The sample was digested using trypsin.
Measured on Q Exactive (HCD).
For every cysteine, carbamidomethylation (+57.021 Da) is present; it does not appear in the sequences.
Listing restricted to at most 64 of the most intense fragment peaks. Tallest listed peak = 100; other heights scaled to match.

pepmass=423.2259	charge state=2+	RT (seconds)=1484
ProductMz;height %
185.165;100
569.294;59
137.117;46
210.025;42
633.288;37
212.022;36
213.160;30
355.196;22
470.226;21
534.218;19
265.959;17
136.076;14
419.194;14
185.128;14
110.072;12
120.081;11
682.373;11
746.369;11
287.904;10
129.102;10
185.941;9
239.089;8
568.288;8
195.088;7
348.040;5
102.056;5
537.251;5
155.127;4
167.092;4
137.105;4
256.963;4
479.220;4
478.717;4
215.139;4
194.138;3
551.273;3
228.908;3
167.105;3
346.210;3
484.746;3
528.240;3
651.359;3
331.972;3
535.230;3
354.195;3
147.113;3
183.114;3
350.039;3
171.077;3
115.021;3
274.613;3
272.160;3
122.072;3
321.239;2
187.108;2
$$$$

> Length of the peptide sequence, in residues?
7 amino acid residues.

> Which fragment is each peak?
185.128 [y1], 272.160 [y2], 419.194 [y3], 534.218 [y4], 633.288 [y5], 746.369 [y6], 213.160 [b2], 355.196 [y3-CH4SO], 470.226 [y4-CH4SO], 569.294 [y5-CH4SO], 682.373 [y6-CH4SO], 185.165 [a2]

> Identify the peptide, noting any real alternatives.
#1 VLVDM(+15.99)SR(+10.01), 0.99